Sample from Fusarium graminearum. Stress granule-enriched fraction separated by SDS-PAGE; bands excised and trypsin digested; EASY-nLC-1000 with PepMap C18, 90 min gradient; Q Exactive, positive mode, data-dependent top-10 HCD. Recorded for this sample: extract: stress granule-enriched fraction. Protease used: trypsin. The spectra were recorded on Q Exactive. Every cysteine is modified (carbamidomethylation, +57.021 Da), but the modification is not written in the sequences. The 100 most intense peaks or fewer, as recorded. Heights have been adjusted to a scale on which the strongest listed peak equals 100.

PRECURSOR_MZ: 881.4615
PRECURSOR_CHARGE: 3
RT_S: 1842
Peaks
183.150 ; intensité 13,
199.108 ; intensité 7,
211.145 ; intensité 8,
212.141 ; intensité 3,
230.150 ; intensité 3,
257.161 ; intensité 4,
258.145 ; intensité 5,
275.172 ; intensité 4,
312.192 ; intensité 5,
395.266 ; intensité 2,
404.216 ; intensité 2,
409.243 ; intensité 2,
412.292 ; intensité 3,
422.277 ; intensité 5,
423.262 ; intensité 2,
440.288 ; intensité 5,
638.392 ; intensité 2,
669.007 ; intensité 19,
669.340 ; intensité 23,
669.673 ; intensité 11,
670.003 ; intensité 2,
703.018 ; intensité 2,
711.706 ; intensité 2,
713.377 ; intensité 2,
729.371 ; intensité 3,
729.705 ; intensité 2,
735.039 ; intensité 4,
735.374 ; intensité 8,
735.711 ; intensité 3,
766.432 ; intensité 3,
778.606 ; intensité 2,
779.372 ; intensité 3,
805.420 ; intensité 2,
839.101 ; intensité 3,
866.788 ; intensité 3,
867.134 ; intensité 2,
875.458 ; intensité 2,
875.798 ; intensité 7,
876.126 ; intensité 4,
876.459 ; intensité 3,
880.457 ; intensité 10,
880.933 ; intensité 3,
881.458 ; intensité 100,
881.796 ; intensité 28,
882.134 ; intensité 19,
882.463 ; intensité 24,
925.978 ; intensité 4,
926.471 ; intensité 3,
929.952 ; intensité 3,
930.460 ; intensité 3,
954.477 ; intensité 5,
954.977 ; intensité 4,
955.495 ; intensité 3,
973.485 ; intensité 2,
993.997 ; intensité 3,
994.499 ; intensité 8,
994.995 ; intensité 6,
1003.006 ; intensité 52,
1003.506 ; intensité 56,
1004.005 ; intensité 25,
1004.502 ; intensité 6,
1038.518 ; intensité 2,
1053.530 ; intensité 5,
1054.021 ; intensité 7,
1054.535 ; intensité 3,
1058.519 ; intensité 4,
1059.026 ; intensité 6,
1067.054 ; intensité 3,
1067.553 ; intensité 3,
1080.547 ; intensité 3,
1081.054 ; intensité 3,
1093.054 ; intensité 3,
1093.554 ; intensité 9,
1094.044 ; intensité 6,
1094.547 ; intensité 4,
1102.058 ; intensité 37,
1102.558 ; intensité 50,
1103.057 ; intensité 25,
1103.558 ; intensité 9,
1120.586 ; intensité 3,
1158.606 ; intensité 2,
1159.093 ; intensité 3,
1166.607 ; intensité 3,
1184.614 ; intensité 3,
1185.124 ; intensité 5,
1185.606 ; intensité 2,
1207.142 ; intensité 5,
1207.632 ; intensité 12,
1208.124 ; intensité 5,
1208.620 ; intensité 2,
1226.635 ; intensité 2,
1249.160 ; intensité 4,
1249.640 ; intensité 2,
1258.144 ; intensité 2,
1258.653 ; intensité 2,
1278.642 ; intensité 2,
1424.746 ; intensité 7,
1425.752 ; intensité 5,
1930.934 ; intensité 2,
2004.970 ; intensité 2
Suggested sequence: KTPIPTPGPNSQPTPRPELTEEQK
Chance of being right: 99%
Elemental formula: C115H188N32O39 | Precursor mass error: -3.2 ppm | Intensity explained: 53% | Source protein: CRAL-TRIO domain-containing protein (FUG_LOCUS18532, A0A2H3GPC8) | Protein positions: 13-36 | Neutral mass: 2641.363 Da
Identified fragments: 275.172 = y2+ | 404.216 = y3+ | 973.485 = y8+ | 1226.635 = y10+ | 1424.746 = y12+ | 925.978 = y16++ | 954.477 = y17++ | 1003.006 = y18++ | 1053.530 = y19++ | 1102.058 = y20++ | 1158.606 = y21++ | 1207.142 = y22++ | 230.150 = b2+ | 440.288 = b4+ | 638.392 = b6+ | 1184.614 = b22++ | 257.161 = y2-H2O+ | 258.145 = y2-NH3+ | 729.371 = y6-H2O+ | 993.997 = y18-H2O++ | 994.499 = y18-NH3++ | 1093.054 = y20-H2O++ | 1093.554 = y20-NH3++ | 212.141 = b2-H2O+ | 422.277 = b4-H2O+ | 423.262 = b4-NH3+ | 412.292 = a4+ | 875.458 = parent-H2O+++ | 875.798 = parent-NH3+++ | 183.150 = internal PI-CO | 199.108 = internal TP | 211.145 = internal PI | 312.192 = internal TPI | 409.243 = internal TPIP | 876.126 = parent-NH3+++ iso1 | 876.459 = parent-NH3+++ iso2 | 954.977 = y17++ iso1 | 994.995 = y18-NH3++ iso1 | 1003.506 = y18++ iso1 | 1004.005 = y18++ iso2 | 1004.502 = y18++ iso3 | 1102.558 = y20++ iso1 | 1103.057 = y20++ iso2 | 1103.558 = y20++ iso3 | 1185.124 = b22++ iso1 | 1425.752 = y12+ iso1